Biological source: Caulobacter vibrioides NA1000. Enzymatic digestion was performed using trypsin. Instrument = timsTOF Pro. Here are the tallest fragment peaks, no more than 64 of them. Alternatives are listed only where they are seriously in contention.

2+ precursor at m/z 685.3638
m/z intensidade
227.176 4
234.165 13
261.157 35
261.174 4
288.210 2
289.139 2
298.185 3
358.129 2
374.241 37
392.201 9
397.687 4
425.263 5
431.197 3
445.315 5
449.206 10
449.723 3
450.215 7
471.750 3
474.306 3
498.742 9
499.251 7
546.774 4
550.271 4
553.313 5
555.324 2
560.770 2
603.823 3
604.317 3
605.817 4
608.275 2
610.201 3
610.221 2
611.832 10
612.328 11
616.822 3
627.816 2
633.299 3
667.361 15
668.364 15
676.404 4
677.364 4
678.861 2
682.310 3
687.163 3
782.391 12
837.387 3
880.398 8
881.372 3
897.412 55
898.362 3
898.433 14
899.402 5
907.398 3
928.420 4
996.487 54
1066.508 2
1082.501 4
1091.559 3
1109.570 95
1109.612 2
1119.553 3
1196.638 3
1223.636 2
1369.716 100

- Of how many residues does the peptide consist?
  11 residues.

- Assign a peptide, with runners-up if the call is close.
  FLLVDDNQHIR, probability 0.99

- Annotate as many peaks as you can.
  227.176: int LL
261.157: b2
374.241: b3
425.263: y3
449.206: y7(2+)
498.742: y8(2+)
546.774: y9-NH3(2+)
553.313: y4
611.832: y10(2+)
612.328: y10(2+) 13C
667.361: y5
782.391: y6
880.398: y7-NH3
897.412: y7
996.487: y8
1091.559: y9-H2O
1109.570: y9
1369.716: precursor

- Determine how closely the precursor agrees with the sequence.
  Calculation gives m/z 685.3648, hence an error of -1.4 ppm.